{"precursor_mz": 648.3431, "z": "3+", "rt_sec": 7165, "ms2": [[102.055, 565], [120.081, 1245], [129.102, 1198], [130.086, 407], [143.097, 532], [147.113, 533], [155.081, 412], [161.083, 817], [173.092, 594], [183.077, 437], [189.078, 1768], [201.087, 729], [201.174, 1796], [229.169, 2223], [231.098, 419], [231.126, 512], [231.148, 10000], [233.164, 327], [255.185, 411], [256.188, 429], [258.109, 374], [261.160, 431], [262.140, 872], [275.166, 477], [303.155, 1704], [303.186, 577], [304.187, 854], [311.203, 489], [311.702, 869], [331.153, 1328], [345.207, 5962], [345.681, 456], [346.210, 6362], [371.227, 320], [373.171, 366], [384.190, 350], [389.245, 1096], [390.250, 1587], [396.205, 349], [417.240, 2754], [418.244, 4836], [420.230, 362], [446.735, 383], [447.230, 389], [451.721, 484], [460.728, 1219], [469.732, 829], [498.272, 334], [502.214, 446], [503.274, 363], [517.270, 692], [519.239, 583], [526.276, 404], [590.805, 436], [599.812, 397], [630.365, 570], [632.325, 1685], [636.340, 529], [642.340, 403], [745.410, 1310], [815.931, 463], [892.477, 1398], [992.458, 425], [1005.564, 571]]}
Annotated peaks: y1+ +K (147.113), y2+ +D (262.140), y4+ +QE (519.239), y5+ +L (632.325), y6+ +L (745.410), y7+ +F (892.477), y8+ +L (1005.564), b2+ +EA (201.087), b8++ (469.732), b9++ +L (526.276), b10++ +F (599.812), y1-H2O+ (129.102), y1-NH3+ (130.086), y3-H2O+ (373.171), y4-NH3+ (502.214), b2-H2O+ (183.077), b6-H2O++ (345.681), b7-H2O++ (396.205), b8-H2O++ (460.728), b9-H2O++ (517.270), b10-H2O++ (590.805), a1+ (102.055), a2+ (173.092), prec-H2O+++ (642.340), int(IKE) (371.227), imm. F (120.081)
Leading candidate: EAIKEHTELFLLQEDK, 99%
PTMs: none; Backbone bonds with an ion: 8 of 15; Source protein: ATP synthase subunit alpha, chloroplastic (atpA, Q6YXK3); Species: Physcomitrium patens; Stretches of unproven order: E1-A2, I3-E8, Q13-E14

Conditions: The sample is from Physcomitrium patens. 15N metabolic labelling of protonema, mill homogenisation, SDS extraction, FASP tryptic digestion; nanoLC C18 50 cm gradient on Q Exactive Plus, positive mode, top-12 HCD data-dependent acquisition. The sample: material: protonema; treatment: high light; time: 1 h; mixed genotypes: wild type background (plastid roGFP2 sensor line) and gr1 knockout. Protease for the digest: trypsin. Ions fragmented via HCD.